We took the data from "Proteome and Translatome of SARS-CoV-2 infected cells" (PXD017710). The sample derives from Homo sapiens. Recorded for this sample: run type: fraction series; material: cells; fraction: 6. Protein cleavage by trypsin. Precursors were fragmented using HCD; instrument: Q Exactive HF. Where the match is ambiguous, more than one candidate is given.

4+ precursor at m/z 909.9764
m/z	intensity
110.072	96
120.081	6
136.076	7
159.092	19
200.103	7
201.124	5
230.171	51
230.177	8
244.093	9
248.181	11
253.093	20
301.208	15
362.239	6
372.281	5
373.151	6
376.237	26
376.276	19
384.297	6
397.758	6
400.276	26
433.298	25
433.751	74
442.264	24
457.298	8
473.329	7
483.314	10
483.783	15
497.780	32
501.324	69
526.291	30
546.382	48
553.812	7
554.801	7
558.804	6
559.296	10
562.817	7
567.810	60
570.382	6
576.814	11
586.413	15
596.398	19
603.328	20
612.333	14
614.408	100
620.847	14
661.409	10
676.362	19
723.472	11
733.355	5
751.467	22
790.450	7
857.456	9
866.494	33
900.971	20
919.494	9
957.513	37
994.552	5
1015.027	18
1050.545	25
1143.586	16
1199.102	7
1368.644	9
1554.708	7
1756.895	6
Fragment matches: y1 (376.276), y2 (433.298), y3 (546.382), y4 (661.409), y5 (790.450), y6 (919.494), y12++ (857.456), y13++ (900.971), y14++ (957.513), y15++ (1015.027), y16++ (1050.545), b1 (301.208), b2 (400.276), b3 (501.324), b4 (614.408), b5 (751.467), b5++ (376.237), b6 (866.494), b6++ (433.751), b7 (994.552), b7++ (497.780), b8++ (526.291), b9++ (576.814), b10++ (612.333), b11++ (676.362), y18-NH3++ (1199.102), b3-H2O (483.314), b4-H2O (596.398), b9-H2O++ (567.810), b10-H2O++ (603.328), a2 (372.281), a3 (473.329), a4 (586.413), a5 (723.472), AQ internal (200.103), VT internal (201.124), DQ internal (244.093), HD internal (253.093), WAD internal (373.151), H immonium (110.072), F immonium (120.081), Y immonium (136.076), W immonium (159.092), tag ion (230.171)
Sequence: [TMT6plex]-AVTLHDQGTAQWADLSSQFYLREEDIGK[TMT6plex] (0.99)
PTMs: a TMT 6/10/11-plex tag on the N-terminus and a TMT 6/10/11-plex tag on K28; Monoisotopic mass: 3635.8626 Da; Share of listed intensity explained: 86%; Cleavages seen: 22 of 27; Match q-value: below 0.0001; Protein: Ubiquitin-like modifier-activating enzyme 1 (UBA1, P22314); Position in protein: 98-125; Precursor neutral mass: 3635.876 Da; Order taken from the database: S17-R22